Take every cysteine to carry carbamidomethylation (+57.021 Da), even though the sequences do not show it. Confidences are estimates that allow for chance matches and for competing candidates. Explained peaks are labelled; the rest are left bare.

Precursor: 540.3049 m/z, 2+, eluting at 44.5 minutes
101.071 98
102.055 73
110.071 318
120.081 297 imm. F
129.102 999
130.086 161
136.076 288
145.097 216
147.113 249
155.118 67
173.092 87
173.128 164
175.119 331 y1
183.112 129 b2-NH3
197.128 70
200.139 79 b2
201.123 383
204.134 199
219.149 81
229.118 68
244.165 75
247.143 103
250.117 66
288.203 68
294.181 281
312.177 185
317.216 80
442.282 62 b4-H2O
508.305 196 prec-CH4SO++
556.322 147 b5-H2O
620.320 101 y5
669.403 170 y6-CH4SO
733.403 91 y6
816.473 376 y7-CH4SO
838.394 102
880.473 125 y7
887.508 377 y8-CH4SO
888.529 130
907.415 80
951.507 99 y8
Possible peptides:
1. KAFLNAIM[Oxidation]R [99%]
Calculated monoisotopic mass: 1078.5957 Da; Precursor mass error: -0.5 ppm; Matched intensity: 35%; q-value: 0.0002; Measured neutral mass: 1078.595 Da; Residues the ladder does not order: N5-M8

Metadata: Sample origin: Homo sapiens. Recorded for this sample: strain: VCaP; material: prostate cancer cell line. The digest was prepared with trypsin. Fragment spectra were generated by HCD and measured on Q Exactive Plus.